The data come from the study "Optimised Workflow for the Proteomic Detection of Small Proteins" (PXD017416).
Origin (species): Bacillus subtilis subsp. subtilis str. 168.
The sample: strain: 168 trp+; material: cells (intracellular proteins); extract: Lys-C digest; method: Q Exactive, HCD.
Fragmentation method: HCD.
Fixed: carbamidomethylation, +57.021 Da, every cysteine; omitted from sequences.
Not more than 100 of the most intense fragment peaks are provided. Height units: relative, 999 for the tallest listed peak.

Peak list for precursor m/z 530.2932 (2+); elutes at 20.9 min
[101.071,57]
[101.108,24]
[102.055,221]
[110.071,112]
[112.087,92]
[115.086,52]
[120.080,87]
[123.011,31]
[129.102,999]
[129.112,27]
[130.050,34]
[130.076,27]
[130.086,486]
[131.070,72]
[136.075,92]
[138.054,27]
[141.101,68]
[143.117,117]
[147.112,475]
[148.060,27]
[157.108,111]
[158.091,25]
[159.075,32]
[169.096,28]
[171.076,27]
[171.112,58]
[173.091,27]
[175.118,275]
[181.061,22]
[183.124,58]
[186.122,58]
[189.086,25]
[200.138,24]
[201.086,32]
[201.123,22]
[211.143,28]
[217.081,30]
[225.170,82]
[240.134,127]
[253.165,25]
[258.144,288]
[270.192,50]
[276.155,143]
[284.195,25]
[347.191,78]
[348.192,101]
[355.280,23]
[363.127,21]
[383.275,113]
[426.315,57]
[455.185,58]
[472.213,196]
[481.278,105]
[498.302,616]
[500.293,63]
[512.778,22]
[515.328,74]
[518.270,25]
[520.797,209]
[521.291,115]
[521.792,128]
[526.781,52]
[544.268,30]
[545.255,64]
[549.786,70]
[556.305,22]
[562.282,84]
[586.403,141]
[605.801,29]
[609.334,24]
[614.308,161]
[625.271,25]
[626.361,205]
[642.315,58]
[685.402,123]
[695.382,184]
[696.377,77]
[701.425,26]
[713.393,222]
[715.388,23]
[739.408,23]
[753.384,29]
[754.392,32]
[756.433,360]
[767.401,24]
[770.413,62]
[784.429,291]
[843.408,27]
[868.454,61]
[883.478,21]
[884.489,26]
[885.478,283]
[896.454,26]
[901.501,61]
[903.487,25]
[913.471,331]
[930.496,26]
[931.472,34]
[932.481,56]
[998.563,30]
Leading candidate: RILDQSAEK
Assignment confidence: secure
Precursor mass error: -0.2 ppm | Intensity explained: 64% | Backbone bonds with an ion: 7 of 8 | Protein match: Small ribosomal subunit protein uS10 (rpsJ, P21471) | Residues: 16-24 | Taxon: Bacillus subtilis | Neutral mass: 1058.572 Da | Cleavage: one end was not made by the enzyme
Annotated peaks:
mz,ion
101.07,imm. Q
101.11,imm. K
102.06,imm. E
112.09,imm. R-NH3
129.10,y(1)-H2O
129.11,a(1)
130.09,y(1)-NH3
147.11,y(1)
159.08,SA internal
173.09,AE-CO internal
201.09,AE internal
253.17,b(2)-NH3
258.14,y(2)-H2O
270.19,b(2)
276.16,y(2)
347.19,y(3)
348.19,b(6)-H2O++
355.28,a(3)
383.28,b(3)
481.28,b(4)-NH3
498.30,b(4)
521.29,precursor-H2O++
521.79,precursor-H2O++ M+1
544.27,y(5)-H2O
545.26,y(5)-NH3
562.28,y(5)
609.33,b(5)-NH3
626.36,b(5)
685.40,a(6)
695.38,b(6)-H2O
713.39,b(6)
756.43,a(7)
767.40,b(7)-NH3
784.43,b(7)
885.48,a(8)
913.47,b(8)